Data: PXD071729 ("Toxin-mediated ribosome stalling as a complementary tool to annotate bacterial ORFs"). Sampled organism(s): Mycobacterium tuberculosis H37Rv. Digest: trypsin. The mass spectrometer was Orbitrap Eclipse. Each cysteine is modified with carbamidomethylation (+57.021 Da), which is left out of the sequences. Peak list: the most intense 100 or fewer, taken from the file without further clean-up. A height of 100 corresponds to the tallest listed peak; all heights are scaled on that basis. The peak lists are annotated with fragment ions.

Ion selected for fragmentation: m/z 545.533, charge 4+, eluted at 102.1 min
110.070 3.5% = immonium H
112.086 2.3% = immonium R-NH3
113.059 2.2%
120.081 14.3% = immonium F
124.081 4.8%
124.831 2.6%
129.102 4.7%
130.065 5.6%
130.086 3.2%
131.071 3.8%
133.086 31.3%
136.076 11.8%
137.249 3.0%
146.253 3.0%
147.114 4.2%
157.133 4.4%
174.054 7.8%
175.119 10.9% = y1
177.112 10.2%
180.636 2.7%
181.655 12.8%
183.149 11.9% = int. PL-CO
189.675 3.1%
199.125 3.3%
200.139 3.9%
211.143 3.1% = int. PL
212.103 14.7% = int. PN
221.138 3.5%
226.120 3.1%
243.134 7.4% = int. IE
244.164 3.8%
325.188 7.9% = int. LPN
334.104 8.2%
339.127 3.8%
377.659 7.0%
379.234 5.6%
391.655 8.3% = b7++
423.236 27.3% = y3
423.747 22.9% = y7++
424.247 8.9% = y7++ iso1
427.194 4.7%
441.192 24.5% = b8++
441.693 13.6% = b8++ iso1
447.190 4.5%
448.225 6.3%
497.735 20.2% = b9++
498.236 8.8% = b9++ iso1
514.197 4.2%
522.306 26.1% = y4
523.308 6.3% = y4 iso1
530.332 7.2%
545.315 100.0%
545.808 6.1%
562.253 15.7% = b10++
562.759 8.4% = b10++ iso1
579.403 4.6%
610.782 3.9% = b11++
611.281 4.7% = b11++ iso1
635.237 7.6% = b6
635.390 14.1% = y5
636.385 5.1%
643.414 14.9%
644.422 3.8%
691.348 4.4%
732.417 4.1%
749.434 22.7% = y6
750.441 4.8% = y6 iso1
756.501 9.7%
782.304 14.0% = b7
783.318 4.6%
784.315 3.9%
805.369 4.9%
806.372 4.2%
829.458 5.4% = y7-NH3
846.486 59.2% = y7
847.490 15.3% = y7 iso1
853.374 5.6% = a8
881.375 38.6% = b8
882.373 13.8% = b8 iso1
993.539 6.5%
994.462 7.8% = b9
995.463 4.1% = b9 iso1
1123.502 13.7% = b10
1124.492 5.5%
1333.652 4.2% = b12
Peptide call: MHHGGDFVIEPLPNLVFTR [99%]
Molecular formula: C100H151N27O26S
Share of listed intensity explained: 58%
Bond coverage: 12 of 18
From protein: Arginine deiminase (arcA, P9WQ05)
Position in protein: 144-162
Neutral mass: 2178.103 Da
Order taken from the database: M1-D6, F17-T18